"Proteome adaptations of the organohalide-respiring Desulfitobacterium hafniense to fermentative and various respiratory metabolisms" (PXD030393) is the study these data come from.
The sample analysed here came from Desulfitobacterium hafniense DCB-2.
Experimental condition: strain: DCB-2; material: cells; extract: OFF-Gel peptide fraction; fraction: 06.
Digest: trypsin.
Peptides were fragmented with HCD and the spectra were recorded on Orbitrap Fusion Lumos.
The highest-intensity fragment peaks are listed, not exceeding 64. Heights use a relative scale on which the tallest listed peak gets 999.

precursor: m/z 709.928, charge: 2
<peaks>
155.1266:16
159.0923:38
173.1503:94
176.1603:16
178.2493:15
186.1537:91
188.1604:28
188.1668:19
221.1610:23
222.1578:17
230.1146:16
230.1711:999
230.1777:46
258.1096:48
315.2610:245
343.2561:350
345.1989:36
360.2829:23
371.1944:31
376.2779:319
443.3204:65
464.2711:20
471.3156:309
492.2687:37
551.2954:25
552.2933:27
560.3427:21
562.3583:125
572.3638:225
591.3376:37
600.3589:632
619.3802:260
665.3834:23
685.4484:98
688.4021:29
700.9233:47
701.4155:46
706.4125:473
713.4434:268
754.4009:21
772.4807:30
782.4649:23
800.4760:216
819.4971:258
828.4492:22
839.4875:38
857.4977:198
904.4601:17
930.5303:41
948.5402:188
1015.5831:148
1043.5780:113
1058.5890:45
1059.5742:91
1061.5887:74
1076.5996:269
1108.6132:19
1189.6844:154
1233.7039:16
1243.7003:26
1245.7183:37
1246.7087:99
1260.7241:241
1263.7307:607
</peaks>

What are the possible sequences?
[TMT6plex]-LQEISGWK[TMT6plex]
Conf.: very high
Not ruled out: none

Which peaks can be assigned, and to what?
376.2779	y1
562.3583	y2
619.3802	y3
706.4125	y4
819.4971	y5
948.5402	y6
1076.5996	y7
343.2561	b1
471.3156	b2
600.3589	b3
713.4434	b4
800.4760	b5
857.4977	b6
1043.5780	b7
688.4021	y4-H2O
345.1989	y4-NH3++
930.5303	y6-H2O
1058.5890	y7-H2O
1059.5742	y7-NH3
782.4649	b5-H2O
839.4875	b6-H2O
315.2610	a1
443.3204	a2
572.3638	a3
685.4484	a4
772.4807	a5
1015.5831	a7
700.9233	precursor-H2O++
701.4155	precursor-NH3++
230.1146	int QE-CO
258.1096	int QE
371.1944	int QEI
159.0923	immonium W
230.1711	intact tag

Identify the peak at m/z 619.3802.
The ion y3 gives the peak at m/z 619.3802; it corresponds to the last 3 residues (GWK), charge 1+.

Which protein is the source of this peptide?
CO dehydrogenase/acetyl-CoA synthase delta subunit, TIM barrel (Dhaf_2796, B8FXA1), residues 415 to 422.

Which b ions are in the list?
b1, b2, b3, b4, b5, b6 and b7.